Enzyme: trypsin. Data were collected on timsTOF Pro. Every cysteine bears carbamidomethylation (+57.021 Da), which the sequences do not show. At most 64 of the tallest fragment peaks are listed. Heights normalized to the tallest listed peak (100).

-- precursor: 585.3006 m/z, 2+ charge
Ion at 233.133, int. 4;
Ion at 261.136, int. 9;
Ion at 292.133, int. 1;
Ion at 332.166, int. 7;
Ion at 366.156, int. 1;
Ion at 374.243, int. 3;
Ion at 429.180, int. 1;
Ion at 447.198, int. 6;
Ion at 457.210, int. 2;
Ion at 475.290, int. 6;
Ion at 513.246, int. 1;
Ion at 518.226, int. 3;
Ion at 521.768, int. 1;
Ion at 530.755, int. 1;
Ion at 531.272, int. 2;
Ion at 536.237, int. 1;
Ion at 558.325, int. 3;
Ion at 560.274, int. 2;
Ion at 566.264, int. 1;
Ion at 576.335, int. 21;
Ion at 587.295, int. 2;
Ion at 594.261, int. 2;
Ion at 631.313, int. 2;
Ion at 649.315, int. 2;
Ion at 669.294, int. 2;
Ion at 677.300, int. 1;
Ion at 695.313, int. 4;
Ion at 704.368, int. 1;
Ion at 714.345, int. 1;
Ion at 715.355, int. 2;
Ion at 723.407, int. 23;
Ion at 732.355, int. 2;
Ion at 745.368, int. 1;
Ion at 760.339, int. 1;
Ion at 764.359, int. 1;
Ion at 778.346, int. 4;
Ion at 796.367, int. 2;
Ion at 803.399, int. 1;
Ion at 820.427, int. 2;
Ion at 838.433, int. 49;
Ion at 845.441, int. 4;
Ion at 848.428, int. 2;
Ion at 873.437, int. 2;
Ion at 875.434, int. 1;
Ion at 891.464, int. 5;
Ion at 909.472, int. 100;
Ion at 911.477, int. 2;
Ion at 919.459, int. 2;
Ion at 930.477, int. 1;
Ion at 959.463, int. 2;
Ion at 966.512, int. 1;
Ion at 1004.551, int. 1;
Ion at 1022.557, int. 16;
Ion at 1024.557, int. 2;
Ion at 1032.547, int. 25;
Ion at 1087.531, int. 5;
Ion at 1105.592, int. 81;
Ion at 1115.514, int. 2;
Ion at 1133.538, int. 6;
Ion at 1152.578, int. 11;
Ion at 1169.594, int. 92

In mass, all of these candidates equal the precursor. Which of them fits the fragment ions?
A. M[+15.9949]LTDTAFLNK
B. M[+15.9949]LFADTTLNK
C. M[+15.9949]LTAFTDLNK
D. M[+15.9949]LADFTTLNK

Chosen: D (M[+15.9949]LADFTTLNK).

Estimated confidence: high
Peak assignments: 233.133 -> a2, 332.166 -> b3, 374.243 -> y3, 429.180 -> b4-H2O, 447.198 -> b4, 475.290 -> y4, 558.325 -> y5-H2O, 566.264 -> a5, 576.335 -> y5, 594.261 -> b5, 631.313 -> b6-CH4SO, 677.300 -> b6-H2O, 695.313 -> b6, 723.407 -> y6, 732.355 -> b7-CH4SO, 778.346 -> b7-H2O, 796.367 -> b7, 820.427 -> y7-H2O, 838.433 -> y7, 845.441 -> b8-CH4SO, 891.464 -> y8-H2O, 909.472 -> y8, 1004.551 -> y9-H2O, 1022.557 -> y9, 1169.594 -> p